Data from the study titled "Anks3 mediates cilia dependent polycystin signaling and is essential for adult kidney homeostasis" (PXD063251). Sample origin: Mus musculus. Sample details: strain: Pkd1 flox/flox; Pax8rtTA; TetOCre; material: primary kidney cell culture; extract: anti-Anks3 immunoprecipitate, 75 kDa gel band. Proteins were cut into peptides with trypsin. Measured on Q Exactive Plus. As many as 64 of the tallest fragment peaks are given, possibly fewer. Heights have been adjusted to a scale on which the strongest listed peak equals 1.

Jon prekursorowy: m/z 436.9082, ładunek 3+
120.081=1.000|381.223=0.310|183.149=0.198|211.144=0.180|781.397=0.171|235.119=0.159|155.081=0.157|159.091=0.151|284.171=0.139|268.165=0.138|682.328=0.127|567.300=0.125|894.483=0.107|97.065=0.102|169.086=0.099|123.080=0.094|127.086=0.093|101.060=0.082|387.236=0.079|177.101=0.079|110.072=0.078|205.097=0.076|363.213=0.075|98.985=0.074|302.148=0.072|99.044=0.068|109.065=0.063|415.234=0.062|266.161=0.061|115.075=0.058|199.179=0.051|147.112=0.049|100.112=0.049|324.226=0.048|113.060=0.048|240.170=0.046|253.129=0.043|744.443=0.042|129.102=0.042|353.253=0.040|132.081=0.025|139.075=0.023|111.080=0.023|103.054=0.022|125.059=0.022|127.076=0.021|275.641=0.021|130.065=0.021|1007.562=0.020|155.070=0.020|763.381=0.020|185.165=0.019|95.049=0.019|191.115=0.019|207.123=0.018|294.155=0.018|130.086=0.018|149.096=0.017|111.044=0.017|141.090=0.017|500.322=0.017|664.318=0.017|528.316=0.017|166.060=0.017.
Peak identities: y1 = 147.112; y2 = 284.171; y3 = 381.223; y3^2 = 191.115; y4 = 567.300; y5 = 682.328; y6 = 781.397; y7 = 894.483; y8 = 1007.562; b2 = 205.097; b3 = 302.148; b4 = 415.234; b5 = 528.316; y1-H2O = 129.102; y1-NH3 = 130.086; y2-H2O = 266.161; y3-H2O = 363.213; y4-NH3^2 = 275.641; y5-H2O = 664.318; y6-H2O = 763.381; a2 = 177.101; a4 = 387.236; a5 = 500.322; internal GP-CO = 127.086; internal GP = 155.081; internal PL-CO = 183.149; internal PH-CO = 207.123; internal PL = 211.144; internal PH = 235.119; internal GPL = 268.165; internal PLI = 324.226; imm. H = 110.072; imm. F = 120.081; imm. W = 159.091
Likeliest peptide: FGPLIVDWPHK (confidence 99%)
Elemental formula: C65H93N15O14
Calculated monoisotopic mass: 1307.7026 Da
Precursor mass error: +0.1 ppm
Bond coverage: 9 of 10
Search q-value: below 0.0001
Source protein: Cytoplasmic polyadenylation element-binding protein 4 (Cpeb4, Q7TN98)
Neutral mass: 1307.703 Da
Residues whose order the peaks leave open: F1-G2